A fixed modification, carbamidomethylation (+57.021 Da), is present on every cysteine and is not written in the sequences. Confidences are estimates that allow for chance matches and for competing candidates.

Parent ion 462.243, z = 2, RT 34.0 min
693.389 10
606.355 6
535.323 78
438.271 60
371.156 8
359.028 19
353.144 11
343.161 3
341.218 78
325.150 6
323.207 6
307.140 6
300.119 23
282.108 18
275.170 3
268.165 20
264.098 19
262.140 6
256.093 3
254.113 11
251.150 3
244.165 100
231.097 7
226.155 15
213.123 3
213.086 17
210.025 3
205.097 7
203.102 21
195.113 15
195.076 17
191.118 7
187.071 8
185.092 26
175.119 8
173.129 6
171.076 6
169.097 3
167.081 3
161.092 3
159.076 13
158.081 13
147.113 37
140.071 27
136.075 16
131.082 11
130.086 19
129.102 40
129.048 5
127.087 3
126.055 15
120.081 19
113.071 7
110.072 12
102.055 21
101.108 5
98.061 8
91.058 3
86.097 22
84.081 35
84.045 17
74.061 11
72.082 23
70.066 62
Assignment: ETSAPPPPK
ID confidence: 0.99
Modifications: none | Elemental formula: C41H66N10O14 | Theoretical neutral mass: 922.4760 Da | Explained intensity: 66% | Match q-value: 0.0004 | Protein match: Acetyltransferase component of pyruvate dehydrogenase complex (LOC100778218, I1MJX0) | Position in protein: 219-227 | Protein's organism: Glycine max
Peak labels:
mz,ion
244.165,y_2
341.218,y_3
535.323,y_5
70.066,immonium P
438.271,y_4
129.102,y_1-H2O
147.113,y_1
84.081,immonium K-NH3
300.119,b_3-H2O
203.102,a_2
102.055,a_1
268.165,y_5++
130.086,y_1-NH3
213.086,b_2-H2O
84.045,immonium E-H2O
195.113,internal PP
226.155,y_2-H2O
159.076,internal SA
131.082,internal SA-CO
74.061,immonium T
693.389,y_7
371.156,b_4-H2O
231.097,b_2
323.207,y_3-H2O
606.355,y_6
101.108,immonium K
169.097,internal AP

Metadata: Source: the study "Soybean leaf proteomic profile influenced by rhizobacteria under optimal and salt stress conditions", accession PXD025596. The specimen is from Glycine max. Recorded for this sample: material: leaf; setting: growth chamber, vermiculite; time: 28 days after planting. Peptides were generated by digestion with trypsin. Run on Q Exactive HF.